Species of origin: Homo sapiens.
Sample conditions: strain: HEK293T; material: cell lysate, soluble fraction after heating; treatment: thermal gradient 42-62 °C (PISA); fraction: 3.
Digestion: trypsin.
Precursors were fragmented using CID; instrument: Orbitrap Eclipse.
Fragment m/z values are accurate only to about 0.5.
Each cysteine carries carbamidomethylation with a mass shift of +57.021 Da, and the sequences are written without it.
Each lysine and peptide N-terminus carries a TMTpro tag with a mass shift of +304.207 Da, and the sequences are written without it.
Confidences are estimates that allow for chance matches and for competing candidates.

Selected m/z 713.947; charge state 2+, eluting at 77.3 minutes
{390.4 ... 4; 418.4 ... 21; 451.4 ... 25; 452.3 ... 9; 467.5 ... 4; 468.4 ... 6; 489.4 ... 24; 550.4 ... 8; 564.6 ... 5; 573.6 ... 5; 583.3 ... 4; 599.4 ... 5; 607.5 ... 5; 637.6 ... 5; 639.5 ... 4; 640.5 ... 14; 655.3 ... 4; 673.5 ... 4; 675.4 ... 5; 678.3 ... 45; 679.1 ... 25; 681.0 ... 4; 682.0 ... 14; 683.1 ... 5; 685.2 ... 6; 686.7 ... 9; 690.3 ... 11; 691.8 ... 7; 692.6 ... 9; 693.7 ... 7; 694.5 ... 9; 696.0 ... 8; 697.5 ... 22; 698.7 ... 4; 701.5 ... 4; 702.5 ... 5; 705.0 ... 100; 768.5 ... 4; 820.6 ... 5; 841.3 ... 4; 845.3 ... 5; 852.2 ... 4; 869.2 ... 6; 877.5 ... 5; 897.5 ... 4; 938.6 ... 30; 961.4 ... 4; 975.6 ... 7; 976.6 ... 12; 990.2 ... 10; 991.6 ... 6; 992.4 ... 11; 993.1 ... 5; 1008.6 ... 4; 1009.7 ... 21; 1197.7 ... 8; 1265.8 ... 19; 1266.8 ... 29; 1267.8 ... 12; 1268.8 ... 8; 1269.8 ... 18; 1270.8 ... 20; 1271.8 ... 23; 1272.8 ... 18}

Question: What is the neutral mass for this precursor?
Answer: That works out to 1425.879 Da: (m/z − 1.00728) × 2.

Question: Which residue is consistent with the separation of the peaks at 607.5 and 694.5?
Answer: Observed 87.0, residue mass 87.0, matched to serine (S).

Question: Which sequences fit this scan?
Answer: LAPFSGVK
Confidence: almost certain
Alternative assignments: none in contention

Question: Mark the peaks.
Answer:
precursor-H2O^2+: 705.0
y6: 938.6
y1: 451.4
b2: 489.4
b1: 418.4
y7: 1009.7
b7: 976.6
y1 M+1: 452.3
y4: 694.5
y2: 550.4
y7-H2O: 991.6
b5: 820.6
b6: 877.5
y3: 607.5
a1: 390.4

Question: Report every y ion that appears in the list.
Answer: y1, y2, y3, y4, y6 and y7.